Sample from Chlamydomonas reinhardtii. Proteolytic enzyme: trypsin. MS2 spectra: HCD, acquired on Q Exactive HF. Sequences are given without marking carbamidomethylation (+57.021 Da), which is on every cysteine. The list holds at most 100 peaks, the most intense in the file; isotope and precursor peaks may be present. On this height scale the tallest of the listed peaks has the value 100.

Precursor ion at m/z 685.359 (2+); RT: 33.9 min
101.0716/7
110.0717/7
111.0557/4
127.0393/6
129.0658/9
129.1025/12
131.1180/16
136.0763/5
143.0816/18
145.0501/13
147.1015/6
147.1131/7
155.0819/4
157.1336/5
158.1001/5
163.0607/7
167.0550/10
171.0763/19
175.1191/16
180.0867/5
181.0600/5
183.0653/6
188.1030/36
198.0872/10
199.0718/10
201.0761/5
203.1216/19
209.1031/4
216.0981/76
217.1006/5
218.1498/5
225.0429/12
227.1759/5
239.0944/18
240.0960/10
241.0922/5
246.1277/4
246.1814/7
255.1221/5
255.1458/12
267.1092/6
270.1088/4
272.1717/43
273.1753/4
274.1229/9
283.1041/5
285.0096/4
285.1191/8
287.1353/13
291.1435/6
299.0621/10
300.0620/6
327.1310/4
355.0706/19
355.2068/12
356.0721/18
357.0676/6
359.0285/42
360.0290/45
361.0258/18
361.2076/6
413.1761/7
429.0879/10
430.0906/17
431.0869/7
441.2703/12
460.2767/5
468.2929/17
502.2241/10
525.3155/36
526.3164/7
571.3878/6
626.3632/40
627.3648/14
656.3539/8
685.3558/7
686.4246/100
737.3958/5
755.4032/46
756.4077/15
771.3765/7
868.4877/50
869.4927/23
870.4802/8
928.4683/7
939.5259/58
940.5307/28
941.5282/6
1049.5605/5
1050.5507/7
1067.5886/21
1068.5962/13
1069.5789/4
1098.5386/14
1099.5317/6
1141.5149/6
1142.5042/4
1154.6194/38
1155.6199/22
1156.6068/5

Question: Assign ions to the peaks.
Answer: 175.1191 is y1 +R, 272.1717 is y2 +P, 468.2929 is y4 +PV, 525.3155 is y5 +G, 626.3632 is y6 +T, 755.4032 is y7 +E, 868.4877 is y8 +L, 939.5259 is y9 +A, 1067.5886 is y10 +Q, 1154.6194 is y11 +S, 216.0981 is b2 +NT, 502.2241 is b5 +SQA, 1098.5386 is b11, 255.1458 is y2-NH3, 737.3958 is y7-H2O, 1050.5507 is y10-NH3, 198.0872 is b2-H2O, 199.0718 is b2-NH3, 285.1191 is b3-H2O, 413.1761 is b4-H2O, 188.1030 is a2, 685.3558 is prec²⁺, 155.0819 is internal GP, 287.1353 is internal SQA, 101.0716 is Imm-Q, 217.1006 is b2 M+1, 273.1753 is y2 M+1, 526.3164 is y5 M+1, 627.3648 is y6 M+1, 756.4077 is y7 M+1, 869.4927 is y8 M+1, 940.5307 is y9 M+1, 941.5282 is y9 M+2, 1068.5962 is y10 M+1, 1155.6199 is y11 M+1

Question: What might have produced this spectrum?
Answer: NTSQALETGPVPR
Confidence: confident

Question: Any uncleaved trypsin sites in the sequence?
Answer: The peptide contains none.

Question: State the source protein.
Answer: Uncharacterized protein (CHLRE_12g522200v5, A0A2K3D479), residues 860 to 872.